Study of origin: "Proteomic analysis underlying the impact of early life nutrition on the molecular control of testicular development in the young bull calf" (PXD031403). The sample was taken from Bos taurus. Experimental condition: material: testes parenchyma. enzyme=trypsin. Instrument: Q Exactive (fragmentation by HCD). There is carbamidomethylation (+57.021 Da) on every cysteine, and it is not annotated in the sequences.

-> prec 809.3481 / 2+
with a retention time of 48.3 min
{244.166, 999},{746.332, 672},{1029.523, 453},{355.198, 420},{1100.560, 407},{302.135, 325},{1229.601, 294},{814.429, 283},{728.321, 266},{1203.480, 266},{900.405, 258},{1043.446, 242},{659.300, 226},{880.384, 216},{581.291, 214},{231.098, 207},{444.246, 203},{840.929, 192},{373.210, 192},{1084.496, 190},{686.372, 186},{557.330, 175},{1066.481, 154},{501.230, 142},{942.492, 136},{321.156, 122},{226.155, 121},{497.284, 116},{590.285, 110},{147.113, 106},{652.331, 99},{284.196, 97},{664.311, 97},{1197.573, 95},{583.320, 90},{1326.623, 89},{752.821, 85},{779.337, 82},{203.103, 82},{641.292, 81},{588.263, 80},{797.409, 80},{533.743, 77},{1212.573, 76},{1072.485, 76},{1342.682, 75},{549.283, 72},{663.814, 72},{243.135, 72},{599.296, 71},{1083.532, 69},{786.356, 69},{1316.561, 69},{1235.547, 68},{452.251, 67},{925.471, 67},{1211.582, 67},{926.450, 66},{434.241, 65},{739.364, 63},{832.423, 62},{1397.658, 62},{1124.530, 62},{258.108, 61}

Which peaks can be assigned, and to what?
203.103 (a2), 231.098 (b2), 302.135 (b3), 549.283 (y5), 664.311 (y6), 779.337 (y7), 880.384 (y8), 1043.446 (y9), 1203.480 (y10), 1316.561 (y11)

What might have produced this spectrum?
{"TEALCYTDDTAMAR": "99%"}
Another precursor seems to contribute: KDEGASASPGPSLEASQQELAEPK/3 at m/z 809.40, with 147.113 (y1), 244.166 (y2), 373.210 (y3), 444.246 (y4), 501.230 (b5), 557.330 (y5), 588.263 (b6), 659.300 (b7), 686.372 (y6), 746.332 (b8), 814.429 (y7), 900.405 (b10), 942.492 (y8), 1029.523 (y9), 1084.496 (b12), 1100.560 (y10), 1197.573 (b13), 1229.601 (y11), 1326.623 (b14), 1342.682 (y12), 1397.658 (b15)